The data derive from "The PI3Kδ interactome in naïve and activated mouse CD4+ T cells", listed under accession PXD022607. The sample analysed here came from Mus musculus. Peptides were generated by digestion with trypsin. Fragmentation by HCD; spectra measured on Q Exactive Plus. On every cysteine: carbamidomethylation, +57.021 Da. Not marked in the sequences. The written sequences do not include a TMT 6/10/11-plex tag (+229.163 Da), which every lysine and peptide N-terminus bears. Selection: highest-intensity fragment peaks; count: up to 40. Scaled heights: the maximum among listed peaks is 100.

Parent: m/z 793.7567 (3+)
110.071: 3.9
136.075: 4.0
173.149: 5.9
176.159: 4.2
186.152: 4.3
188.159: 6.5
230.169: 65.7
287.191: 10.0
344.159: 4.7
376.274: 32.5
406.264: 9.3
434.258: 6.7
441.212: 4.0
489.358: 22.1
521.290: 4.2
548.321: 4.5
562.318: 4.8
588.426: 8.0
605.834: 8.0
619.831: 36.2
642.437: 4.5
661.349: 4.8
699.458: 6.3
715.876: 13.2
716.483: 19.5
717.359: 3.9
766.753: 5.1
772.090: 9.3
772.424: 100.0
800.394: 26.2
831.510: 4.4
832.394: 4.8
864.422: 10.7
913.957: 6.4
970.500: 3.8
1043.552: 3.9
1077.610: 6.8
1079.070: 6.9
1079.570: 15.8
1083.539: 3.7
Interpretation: GFSGGMKDM(+15.99)YDQVLK
How sure: high
Alternatives: none
Modifications: oxidation on M9
Formula: C97[13C]12H174N21[15N]3O30S2
Monoisotopic mass: 2378.2583 Da
Mass error: -4.2 ppm
Protein's organism: Mus musculus
Stretches of unproven order: G4-K7, M9-Y10
Peak identities: 136.075 imm Y, 230.169 intact tag, 287.191 b1, 376.274 y1, 406.264 a2, 434.258 b2, 489.358 y2, 521.290 b3, 562.318 b7(2+), 588.426 y3, 619.831 b8(2+), 661.349 internal GMKD, 699.458 y4-NH3, 716.483 y4, 772.424 precursor-CH4SO(3+), 831.510 y5, 832.394 b11(2+), 1077.610 y7-CH4SO